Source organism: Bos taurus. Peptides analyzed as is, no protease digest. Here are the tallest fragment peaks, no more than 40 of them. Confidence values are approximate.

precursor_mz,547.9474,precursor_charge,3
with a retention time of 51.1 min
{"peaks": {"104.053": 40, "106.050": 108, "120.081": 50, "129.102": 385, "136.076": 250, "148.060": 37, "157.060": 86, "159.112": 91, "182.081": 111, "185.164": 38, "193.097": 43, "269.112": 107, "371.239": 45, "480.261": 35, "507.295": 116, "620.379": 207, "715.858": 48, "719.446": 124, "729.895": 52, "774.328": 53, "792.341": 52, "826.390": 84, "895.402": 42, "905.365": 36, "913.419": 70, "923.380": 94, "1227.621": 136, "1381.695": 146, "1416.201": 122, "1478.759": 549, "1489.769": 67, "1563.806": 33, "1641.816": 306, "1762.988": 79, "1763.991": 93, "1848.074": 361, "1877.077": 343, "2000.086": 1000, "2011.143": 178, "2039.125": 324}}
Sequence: YPEEVSSMVLTKMK
Est. probability: 0.90
Other contenders: none
Modifications: none
Chemical formula: C72H120N16O23S2
Calculated monoisotopic mass: 1640.8154 Da
Mass error: +3.0 ppm
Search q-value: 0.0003
Organism: Bos taurus
Precursor neutral mass: 1640.820 Da
Ions assigned:
| m/z | ion |
|---|---|
| 104.053 | M immonium |
| 129.102 | y1-H2O+ |
| 136.076 | Y immonium |
| 507.295 | y4+ |
| 620.379 | y5+ |
| 719.446 | y6+ |
| 774.328 | b7-H2O+ |
| 792.341 | b7+ |
| 905.365 | b8-H2O+ |
| 923.380 | b8+ |
| 1381.695 | y12+ |
| 1478.759 | y13+ |
| 1641.816 | prec+ |